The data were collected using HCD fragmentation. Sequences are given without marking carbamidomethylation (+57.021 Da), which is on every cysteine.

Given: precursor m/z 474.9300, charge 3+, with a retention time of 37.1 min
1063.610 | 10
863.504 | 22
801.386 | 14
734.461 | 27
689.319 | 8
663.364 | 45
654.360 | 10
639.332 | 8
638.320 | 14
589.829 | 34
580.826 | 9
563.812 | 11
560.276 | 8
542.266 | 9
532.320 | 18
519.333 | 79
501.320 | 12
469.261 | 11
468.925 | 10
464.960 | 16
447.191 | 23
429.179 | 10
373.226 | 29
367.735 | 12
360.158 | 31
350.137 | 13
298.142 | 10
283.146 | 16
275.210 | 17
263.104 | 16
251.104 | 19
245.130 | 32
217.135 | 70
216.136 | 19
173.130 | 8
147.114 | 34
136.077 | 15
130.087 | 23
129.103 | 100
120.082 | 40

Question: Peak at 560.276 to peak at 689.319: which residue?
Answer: The residue matching the gap of 129.043 is glutamate (E), residue mass 129.043.

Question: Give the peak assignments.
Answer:
147.114 y1
275.210 y2
519.333 y4
734.461 y6
367.735 y6^2
863.504 y7
532.320 y9^2
589.829 y10^2
663.364 y11^2
245.130 b2
360.158 b3
447.191 b4
560.276 b5
689.319 b6
129.103 y1-H2O
130.087 y1-NH3
501.320 y4-H2O
580.826 y10-H2O^2
654.360 y11-H2O^2
429.179 b4-H2O
542.266 b5-H2O
217.135 a2
468.925 precursor-H2O^3
216.136 int SK
263.104 int FD
350.137 int FDS
373.226 int KPF
120.082 imm. F
469.261 precursor-H2O^3 isotope

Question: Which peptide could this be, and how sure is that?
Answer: PFDSLESKPFKK, probability 99%

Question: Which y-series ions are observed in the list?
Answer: y1, y2, y4, y6, y7, y9, y10 and y11.

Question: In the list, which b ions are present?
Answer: b2, b3, b4, b5 and b6.

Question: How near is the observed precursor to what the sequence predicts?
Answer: Calculated m/z 474.9258 implies an error of +8.9 ppm.

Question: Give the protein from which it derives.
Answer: Condensin-2 complex subunit H2 (NCAPH2, Q6IBW4), residues 322 to 333.